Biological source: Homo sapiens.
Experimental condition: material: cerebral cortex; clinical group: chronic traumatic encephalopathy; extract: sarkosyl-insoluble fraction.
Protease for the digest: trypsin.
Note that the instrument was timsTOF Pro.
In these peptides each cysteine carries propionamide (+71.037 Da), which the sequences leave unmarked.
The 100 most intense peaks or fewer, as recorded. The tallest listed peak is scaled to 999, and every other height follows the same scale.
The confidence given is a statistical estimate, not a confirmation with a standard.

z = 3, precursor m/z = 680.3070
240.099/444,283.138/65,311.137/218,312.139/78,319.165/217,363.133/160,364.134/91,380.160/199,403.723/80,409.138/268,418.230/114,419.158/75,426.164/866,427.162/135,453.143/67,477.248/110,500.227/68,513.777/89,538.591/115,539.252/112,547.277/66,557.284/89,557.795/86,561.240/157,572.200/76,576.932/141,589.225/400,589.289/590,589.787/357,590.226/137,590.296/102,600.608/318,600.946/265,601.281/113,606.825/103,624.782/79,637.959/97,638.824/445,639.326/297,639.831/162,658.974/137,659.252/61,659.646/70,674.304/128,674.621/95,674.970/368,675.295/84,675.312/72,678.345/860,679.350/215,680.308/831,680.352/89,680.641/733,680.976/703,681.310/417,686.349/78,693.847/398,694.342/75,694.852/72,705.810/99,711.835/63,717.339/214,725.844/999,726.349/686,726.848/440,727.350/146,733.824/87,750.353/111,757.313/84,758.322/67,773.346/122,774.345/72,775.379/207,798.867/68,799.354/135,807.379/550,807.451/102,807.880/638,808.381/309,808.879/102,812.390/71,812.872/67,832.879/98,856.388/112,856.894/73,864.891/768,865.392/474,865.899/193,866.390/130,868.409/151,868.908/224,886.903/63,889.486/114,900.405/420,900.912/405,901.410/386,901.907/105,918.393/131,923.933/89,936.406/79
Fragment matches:
y3: 319.17
y4: 418.23
y6: 678.35
y7^2: 403.72
y8^2: 477.25
y10^2: 589.29
y11^2: 638.82
y12^2: 725.84
y13^2: 807.38
y14^2: 864.89
y14^3: 576.93
y15^2: 900.41
y15^3: 600.61
b2: 240.10
b3: 311.14
b4: 426.16
b5: 589.23
b15^2: 918.39
y8-64: 889.49
y11-64^2: 606.83
y12-64^2: 693.85
y12-17^2: 717.34
y13-64^2: 775.38
y13-17^2: 798.87
y14-17^2: 856.39
y15-64^2: 868.41
b4-17: 409.14
b5-17: 572.20
a3: 283.14
precursor-64^3: 658.97
precursor-18^3: 674.30
precursor-17^3: 674.62
precursor^3: 680.31
DYC internal: 453.14
SHM[+15.9949]K internal: 500.23
b3 M+1: 312.14
y10^2 M+1: 589.79
b5 M+1: 590.23
y15^3 M+1: 600.95
y15^3 M+2: 601.28
y11^2 M+1: 639.33
y11^2 M+2: 639.83
y6 M+1: 679.35
y6 M+2: 680.35
precursor^3 M+1: 680.64
precursor^3 M+2: 680.98
precursor^3 M+3: 681.31
y12^2 M+1: 726.35
y12^2 M+2: 726.85
y12^2 M+3: 727.35
y13^2 M+1: 807.88
y13^2 M+2: 808.38
y13^2 M+3: 808.88
y14-17^2 M+1: 856.89
y14^2 M+1: 865.39
y14^2 M+2: 865.90
y15-64^2 M+1: 868.91
y15^2 M+1: 900.91
y15^2 M+2: 901.41
y15^2 M+3: 901.91
Match: [-18.0106]-EQADYCVSHM[+15.9949]KPYVDGK
Assignment confidence: moderate, 75%
Observed mass: 2037.899 Da